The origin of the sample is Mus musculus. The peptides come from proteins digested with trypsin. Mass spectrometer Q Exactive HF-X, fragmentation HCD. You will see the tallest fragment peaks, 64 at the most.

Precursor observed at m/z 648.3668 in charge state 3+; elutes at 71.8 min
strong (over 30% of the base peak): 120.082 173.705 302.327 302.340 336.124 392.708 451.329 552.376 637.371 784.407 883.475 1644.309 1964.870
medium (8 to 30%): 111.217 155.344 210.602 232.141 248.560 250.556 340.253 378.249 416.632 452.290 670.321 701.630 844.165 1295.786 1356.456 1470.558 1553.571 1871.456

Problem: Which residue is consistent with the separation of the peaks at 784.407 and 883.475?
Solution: The difference is 99.068, which corresponds to valine (V), residue mass 99.068.

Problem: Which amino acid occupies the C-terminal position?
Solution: Lysine (K)

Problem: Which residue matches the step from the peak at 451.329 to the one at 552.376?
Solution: Observed 101.047, residue mass 101.048, matched to threonine (T).

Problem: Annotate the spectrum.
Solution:
- y1, 451.329
- y2, 552.376
- b1, 452.290
- b3, 637.371
- b4, 784.407
- b5, 883.475
- immonium F, 120.082

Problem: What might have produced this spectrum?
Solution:
1) (tmtpro)-FQGM(ox)VFDFVTK(tmtpro), 99%

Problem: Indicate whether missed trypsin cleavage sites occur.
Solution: No missed sites.

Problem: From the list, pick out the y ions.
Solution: y1 and y2.

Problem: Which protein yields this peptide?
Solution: Sodium channel protein type 2 subunit alpha (Scn2a, B1AWN6), residues 1521 to 1531.